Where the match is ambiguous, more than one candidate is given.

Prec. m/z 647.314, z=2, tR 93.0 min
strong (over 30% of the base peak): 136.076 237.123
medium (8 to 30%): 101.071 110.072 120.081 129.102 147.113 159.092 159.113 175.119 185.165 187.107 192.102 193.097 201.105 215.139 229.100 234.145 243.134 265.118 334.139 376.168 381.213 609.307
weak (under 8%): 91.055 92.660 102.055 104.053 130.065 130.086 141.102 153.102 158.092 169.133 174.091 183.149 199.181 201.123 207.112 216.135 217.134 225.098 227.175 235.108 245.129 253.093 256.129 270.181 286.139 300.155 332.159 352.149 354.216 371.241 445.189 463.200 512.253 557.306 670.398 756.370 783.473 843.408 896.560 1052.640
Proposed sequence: TYSVSFPMFSK, almost certain
PTMs: none
Chemical formula: C61H88N12O17S
Monoisotopic mass: 1292.6111 Da
Intensity explained: 64%
Bonds covered: 9 of 10
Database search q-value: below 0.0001
Protein: Glutathione peroxidase 7 (GPX7, Q96SL4)
Protein positions: 107-117
Species: Homo sapiens
Assignments: y1 = 147.113, y2 = 234.145, y3 = 381.213, y4 = 512.253, y5 = 609.307, y6 = 756.370, y7 = 843.408, b2 = 265.118, b3 = 352.149, y1-H2O = 129.102, y1-NH3 = 130.086, y2-H2O = 216.135, b3-H2O = 334.139, a2 = 237.123, internal SV-CO = 159.113, internal SV = 187.107, internal PM-CO = 201.105, internal SF-CO = 207.112, internal FP-CO = 217.134, internal PM = 229.100, internal SF = 235.108, internal FP = 245.129, internal SFP = 332.159, internal FPM = 376.168, internal SFPM = 463.200, immonium M = 104.053, immonium F = 120.081, immonium Y = 136.076

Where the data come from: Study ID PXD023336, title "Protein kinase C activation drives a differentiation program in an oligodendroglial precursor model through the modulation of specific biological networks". The sample material stems from Homo sapiens. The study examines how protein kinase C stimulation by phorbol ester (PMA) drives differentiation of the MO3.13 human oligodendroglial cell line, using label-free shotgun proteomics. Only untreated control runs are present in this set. Whole-cell protein extraction, FASP digestion with trypsin, C18 desalting; nanoLC C18 with 2 h gradient, Q Exactive top-10 DDA, MaxQuant label-free quantification (MaxLFQ). Proteins were digested with trypsin. These are HCD spectra acquired on Q Exactive.